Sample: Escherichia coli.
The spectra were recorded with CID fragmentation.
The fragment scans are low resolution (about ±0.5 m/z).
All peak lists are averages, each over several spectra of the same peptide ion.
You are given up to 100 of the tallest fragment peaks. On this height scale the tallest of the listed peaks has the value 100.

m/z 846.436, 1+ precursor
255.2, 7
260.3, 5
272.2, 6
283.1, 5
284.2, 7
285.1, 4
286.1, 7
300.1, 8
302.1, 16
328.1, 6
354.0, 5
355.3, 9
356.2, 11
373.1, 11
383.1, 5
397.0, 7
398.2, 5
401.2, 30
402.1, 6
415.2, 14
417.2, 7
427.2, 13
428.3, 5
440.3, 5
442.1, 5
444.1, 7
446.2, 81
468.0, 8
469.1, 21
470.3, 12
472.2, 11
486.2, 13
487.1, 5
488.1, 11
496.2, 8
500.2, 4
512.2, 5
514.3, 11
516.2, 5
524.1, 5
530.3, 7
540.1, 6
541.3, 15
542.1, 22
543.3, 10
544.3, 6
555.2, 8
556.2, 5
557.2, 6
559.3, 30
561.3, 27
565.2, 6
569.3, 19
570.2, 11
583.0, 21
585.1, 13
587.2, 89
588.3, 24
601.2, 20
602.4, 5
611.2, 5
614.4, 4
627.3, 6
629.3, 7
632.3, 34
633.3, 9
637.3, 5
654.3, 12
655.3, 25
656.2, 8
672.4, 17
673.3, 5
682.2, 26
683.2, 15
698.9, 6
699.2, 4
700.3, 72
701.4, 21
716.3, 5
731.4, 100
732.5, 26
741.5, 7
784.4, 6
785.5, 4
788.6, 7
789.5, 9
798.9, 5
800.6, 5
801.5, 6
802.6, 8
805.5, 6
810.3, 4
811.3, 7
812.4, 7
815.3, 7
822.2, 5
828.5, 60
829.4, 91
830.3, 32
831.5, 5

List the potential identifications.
{"DVADWLK": 0.99}

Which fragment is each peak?
373.1 -> a4+ | 401.2 -> b4+ | 402.1 -> b4+ isotope | 446.2 -> y3+ | 561.3 -> y4+ | 569.3 -> b5-H2O+ | 587.2 -> b5+ | 588.3 -> b5+ isotope | 632.3 -> y5+ | 633.3 -> y5+ isotope | 682.2 -> b6-H2O+ | 683.2 -> b6-H2O+ isotope | 700.3 -> b6+ | 701.4 -> b6+ isotope | 731.4 -> y6+ | 732.5 -> y6+ isotope | 828.5 -> precursor-H2O+ | 829.4 -> precursor-NH3+

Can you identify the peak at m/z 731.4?
Identity of m/z 731.4: y6+ - the last 6 residues (VADWLK), charge 1+.

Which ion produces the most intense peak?
m/z 731.4 represents y6+, namely the last 6 residues (VADWLK), charge 1+.